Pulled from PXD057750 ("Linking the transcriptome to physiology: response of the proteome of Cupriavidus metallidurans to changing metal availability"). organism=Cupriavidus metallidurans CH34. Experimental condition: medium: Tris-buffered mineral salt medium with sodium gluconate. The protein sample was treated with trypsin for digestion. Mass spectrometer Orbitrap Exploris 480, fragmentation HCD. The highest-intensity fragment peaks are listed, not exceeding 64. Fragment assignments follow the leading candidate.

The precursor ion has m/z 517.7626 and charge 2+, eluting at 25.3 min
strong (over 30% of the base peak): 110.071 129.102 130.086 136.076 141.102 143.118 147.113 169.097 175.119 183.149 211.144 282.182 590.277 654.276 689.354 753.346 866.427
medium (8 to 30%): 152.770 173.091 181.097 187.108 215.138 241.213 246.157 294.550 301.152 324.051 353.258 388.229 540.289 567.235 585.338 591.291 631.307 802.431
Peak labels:
129.102,y1-H2O
141.102,a2
169.097,b2
654.276,y6
590.277,y6-CH4SO
753.346,y7
282.182,b3
866.427,y8
147.113,y1
130.086,y1-NH3
802.431,y8-CH4SO
Candidate sequences:
1) APLVSGEM[Oxidation]SK (99%)
Modified residues: oxidation on M8
Mass error: -0.7 ppm
Explained intensity: 53%
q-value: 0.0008
Source protein: ABC-type transporter, periplasmic component (Branched-chain amino acid transport) (Rmet_3488, Q1LHL6)
Order not fixed by the main ion series: A1-P2, S5-S9